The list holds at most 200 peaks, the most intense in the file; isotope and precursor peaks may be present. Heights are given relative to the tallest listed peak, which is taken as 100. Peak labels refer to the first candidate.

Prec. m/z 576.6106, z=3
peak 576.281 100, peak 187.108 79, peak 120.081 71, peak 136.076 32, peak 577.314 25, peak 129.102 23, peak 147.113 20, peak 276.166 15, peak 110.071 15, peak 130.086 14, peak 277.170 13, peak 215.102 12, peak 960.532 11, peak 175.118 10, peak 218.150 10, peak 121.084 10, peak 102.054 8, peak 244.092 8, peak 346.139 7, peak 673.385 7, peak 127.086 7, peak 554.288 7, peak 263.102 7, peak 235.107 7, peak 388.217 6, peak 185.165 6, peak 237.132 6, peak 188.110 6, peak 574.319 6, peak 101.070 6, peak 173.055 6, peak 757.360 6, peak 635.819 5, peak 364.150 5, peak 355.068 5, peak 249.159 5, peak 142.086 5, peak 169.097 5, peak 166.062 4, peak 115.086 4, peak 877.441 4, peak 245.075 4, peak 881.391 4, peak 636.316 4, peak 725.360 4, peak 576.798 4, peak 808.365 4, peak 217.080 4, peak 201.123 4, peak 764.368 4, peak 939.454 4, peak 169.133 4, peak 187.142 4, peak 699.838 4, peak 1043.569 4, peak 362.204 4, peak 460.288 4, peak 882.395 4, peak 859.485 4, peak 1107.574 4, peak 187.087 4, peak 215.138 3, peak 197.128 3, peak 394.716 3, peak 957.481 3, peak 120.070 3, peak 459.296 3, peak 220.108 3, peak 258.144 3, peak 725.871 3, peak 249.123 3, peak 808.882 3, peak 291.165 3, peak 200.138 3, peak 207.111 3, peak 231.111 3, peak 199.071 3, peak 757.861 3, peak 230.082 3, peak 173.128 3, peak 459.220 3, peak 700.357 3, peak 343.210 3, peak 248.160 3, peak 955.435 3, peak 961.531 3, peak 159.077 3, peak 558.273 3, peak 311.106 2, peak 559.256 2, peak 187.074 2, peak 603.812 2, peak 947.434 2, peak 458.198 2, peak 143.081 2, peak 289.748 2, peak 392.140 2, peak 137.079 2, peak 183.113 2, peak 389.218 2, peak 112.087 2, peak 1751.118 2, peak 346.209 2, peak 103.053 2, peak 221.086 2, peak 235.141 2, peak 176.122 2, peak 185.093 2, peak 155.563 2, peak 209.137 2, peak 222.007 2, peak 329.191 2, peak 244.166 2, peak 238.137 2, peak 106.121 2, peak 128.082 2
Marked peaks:
* 147.113 = y1
* 218.150 = y2
* 346.209 = y3
* 459.296 = y4
* 574.319 = y5
* 673.385 = y6
* 859.485 = y7
* 960.532 = y8
* 1107.574 = y9
* 554.288 = y9²⁺
* 635.819 = y10²⁺
* 699.838 = y12²⁺
* 757.360 = y13²⁺
* 215.102 = b2
* 129.102 = y1-H2O
* 130.086 = y1-NH3
* 200.138 = y2-H2O
* 201.123 = y2-NH3
* 1043.569 = y9-CH4SO
* 725.360 = y13-CH4SO²⁺
* 187.108 = a2
* 244.092 = internal DGA
* 101.070 = imm Q
* 136.076 = imm Y
* 137.079 = imm Y 13C
* 188.110 = a2 13C
* 636.316 = y10²⁺ 13C
* 757.861 = y13²⁺ 13C
* 961.531 = y8 13C
Potential peptides:
  DVDGAYM[+15.9949]TK[+58.0055]VDLQAK 75%
  another sequence or form 25%
Measured neutral mass: 1726.810 Da

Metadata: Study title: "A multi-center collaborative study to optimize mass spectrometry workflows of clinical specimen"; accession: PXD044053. Sample species: Homo sapiens. Protease used: trypsin. Which fragmentation method? HCD.